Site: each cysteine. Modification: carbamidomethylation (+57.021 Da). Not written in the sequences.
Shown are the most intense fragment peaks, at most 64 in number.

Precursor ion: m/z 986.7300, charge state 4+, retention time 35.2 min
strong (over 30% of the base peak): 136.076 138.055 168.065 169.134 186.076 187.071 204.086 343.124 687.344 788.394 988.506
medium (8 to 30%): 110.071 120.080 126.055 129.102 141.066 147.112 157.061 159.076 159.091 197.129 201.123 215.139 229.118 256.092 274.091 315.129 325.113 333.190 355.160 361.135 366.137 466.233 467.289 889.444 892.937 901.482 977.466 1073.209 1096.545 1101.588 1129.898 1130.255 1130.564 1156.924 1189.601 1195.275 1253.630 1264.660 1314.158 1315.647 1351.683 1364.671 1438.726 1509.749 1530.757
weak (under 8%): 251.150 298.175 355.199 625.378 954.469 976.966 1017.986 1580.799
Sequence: ADSSPAKAGVETTTPSKQSNNKYAASSYLSLTPEQWK with an M+1 precursor - 65% or ADSSPAKAGVETTTPSKQSNN[Deamidated]KYAASSYLSLTPEQWK - 10% or ADSSPAKAGVETTTPSKQSN[Deamidated]NKYAASSYLSLTPEQWK - 10% or ADSSPAKAGVETTTPSKQ[Deamidated]SNNKYAASSYLSLTPEQWK - 5%
Neutral mass: 3942.891 Da (M+1 peak)
Peak assignments for the first candidate:
687.344 → y5
988.506 → y8
788.394 → y6
187.071 → b2
343.124 → b4-H2O
136.076 → imm. Y
129.102 → y1-H2O
256.092 → b3-H2O
901.482 → y7
197.129 → internal-LT-H2O
1101.588 → y9
159.076 → a2
201.123 → internal-LS
159.091 → imm. W
1264.660 → y10
1314.158 → y23++
1351.683 → y11
333.190 → y2
215.139 → internal-LT
229.118 → internal-VE
147.112 → y1
361.135 → b4
1438.726 → y12
1364.671 → y24++
355.160 → internal-PEQ
1509.749 → y13
1580.799 → y14

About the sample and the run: The sample comes from Homo sapiens. Experimental condition: material: urine; clinical group: healthy; extract: protein fraction (ultrafiltration retentate, digested); fraction: fraction 6; method: LC-MS/MS, Q Exactive. Fragmented using HCD.